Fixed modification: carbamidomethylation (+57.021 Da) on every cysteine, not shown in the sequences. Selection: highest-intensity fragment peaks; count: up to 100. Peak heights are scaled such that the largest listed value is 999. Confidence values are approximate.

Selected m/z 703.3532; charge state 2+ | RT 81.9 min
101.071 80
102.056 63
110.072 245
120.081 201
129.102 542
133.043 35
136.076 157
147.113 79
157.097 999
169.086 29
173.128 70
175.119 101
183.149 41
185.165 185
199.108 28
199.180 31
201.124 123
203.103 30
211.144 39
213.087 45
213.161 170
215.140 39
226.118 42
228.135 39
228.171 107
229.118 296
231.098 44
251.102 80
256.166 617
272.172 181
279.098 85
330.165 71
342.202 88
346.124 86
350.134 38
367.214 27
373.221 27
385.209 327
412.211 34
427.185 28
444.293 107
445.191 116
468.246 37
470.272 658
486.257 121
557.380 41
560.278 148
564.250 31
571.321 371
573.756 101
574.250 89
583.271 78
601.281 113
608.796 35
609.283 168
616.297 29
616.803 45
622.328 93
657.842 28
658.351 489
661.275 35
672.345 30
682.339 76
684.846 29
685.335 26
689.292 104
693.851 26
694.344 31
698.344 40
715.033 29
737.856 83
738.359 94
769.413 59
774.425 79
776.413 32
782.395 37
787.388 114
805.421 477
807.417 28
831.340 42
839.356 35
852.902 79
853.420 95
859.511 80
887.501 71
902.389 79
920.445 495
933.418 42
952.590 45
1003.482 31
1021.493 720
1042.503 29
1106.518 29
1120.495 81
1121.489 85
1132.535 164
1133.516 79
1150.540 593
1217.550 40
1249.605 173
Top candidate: (carb)-LVETDFSTPTPR (prob. 99%)
PTMs: carbamylation on the N-terminus; Mass error: +2.4 ppm; Share of listed intensity explained: 67%; Bonds covered: 11 of 11; From protein: Mis18-binding protein 1 (MIS18BP1, Q6P0N0); Position in protein: 1080-1091; Species: Homo sapiens; Stretches of unproven order: none
Fragment ions:
imm E	102.06
imm F	120.08
a1	129.10
b1	157.10
y1	175.12
internal TP	199.11
internal VE-CO	201.12
internal ET-CO	203.10
internal ET-H2O	213.09
a2	228.17
internal VE	229.12
internal ET	231.10
b2	256.17
y2	272.17
internal VET	330.17
internal ETD	346.12
internal DFS	350.13
y3	373.22
b3	385.21
internal VETD	445.19
b4-H2O	468.25
y4	470.27
b4	486.26
y5	571.32
b5-H2O	583.27
b5	601.28
y11-H2O(2+)	616.30
y6	658.35
precursor-H2O(2+)	694.34
y7	805.42
y8	920.45
y9-H2O	1003.48
y9	1021.49
y10-H2O	1132.54
y10-NH3	1133.52
y10	1150.54
y11	1249.61

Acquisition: The sample analysed here came from Homo sapiens. Sample details: strain: U2OS; treatment: hydroxyurea; time: 24 h; extract: His10-SUMO-2 conjugate purification (denaturing). Digestion was done with trypsin. Fragmentation | HCD.